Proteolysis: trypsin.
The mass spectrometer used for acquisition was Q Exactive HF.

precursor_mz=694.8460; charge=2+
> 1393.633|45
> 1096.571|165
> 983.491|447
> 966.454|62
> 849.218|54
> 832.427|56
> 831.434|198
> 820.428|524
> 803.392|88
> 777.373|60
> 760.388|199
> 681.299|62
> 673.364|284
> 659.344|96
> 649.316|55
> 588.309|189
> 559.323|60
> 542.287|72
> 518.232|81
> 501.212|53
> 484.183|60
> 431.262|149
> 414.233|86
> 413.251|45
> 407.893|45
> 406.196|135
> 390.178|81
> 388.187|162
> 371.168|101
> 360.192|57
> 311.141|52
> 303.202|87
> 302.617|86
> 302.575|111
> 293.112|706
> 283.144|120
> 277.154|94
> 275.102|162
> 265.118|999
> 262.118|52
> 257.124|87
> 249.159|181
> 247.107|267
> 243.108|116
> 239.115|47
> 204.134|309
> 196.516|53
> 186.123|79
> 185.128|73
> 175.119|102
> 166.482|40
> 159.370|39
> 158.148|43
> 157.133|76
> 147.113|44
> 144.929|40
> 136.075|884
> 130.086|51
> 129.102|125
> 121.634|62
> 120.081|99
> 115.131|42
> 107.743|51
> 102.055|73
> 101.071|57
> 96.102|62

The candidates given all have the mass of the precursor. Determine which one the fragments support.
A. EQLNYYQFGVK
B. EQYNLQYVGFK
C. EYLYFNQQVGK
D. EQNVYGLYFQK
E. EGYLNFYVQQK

C fits best. Ion matches (b and y): 2 for A, 1 for B, 11 for C, 1 for D and 1 for E.

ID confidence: 0.99
Annotation: immonium Q = 101.071 | a1 = 102.055 | immonium F = 120.081 | y1-H2O = 129.102 | y1-NH3 = 130.086 | immonium Y = 136.075 | y1 = 147.113 | y2-H2O = 186.123 | y2 = 204.134 | internal NQ = 243.108 | internal YL-CO = 249.159 | internal QQ = 257.124 | internal FN = 262.118 | a2 = 265.118 | b2-H2O = 275.102 | internal YL = 277.154 | internal YF-CO = 283.144 | b2 = 293.112 | y3 = 303.202 | internal YF = 311.141 | internal NQQ = 371.168 | b3-H2O = 388.187 | internal FNQ = 390.178 | b3 = 406.196 | y4-H2O = 413.251 | y4-NH3 = 414.233 | y4 = 431.262 | internal FNQQ = 518.232 | y5-NH3 = 542.287 | y5 = 559.323 | y6 = 673.364 | y7-NH3 = 803.392 | y7 = 820.428 | y8-NH3 = 966.454 | y8 = 983.491 | y9 = 1096.571